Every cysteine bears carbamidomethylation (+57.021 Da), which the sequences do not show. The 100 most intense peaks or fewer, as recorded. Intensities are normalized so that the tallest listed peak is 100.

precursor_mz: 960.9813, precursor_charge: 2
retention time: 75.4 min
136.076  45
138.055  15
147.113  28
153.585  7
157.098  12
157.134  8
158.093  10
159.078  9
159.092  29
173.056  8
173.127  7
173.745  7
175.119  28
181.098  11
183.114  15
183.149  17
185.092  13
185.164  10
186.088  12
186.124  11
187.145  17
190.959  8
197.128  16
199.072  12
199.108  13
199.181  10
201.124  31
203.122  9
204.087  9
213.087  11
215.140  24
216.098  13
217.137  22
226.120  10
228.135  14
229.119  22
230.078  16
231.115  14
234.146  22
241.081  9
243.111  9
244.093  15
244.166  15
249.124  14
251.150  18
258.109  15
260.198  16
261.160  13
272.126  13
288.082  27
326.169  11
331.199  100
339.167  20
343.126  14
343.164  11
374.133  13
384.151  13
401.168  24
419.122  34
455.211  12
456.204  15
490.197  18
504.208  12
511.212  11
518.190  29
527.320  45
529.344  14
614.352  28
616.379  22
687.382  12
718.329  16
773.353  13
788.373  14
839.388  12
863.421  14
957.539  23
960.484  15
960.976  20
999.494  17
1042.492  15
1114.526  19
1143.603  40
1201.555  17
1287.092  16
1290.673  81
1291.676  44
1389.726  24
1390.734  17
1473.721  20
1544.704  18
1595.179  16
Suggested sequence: IDGDMVFWTELSPVPSK, probability 99%
Precursor mass error: +7.4 ppm
Share of listed intensity explained: 38%
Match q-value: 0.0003
Neutral mass: 1919.948 Da
Ions assigned: 147.113 -> y1; 159.092 -> Imm-W; 201.124 -> a2; 229.119 -> b2; 234.146 -> y2; 288.082 -> internal DGD; 331.199 -> y3; 401.168 -> b4; 419.122 -> internal DGDM; 527.320 -> y5; 614.352 -> y6; 957.539 -> y9; 960.976 -> p²⁺; 1143.603 -> y10; 1290.673 -> y11; 1291.676 -> y11 M+1; 1389.726 -> y12; 1390.734 -> y12 M+1

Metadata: Enzymatic digestion was performed using trypsin. The fragmentation method was HCD.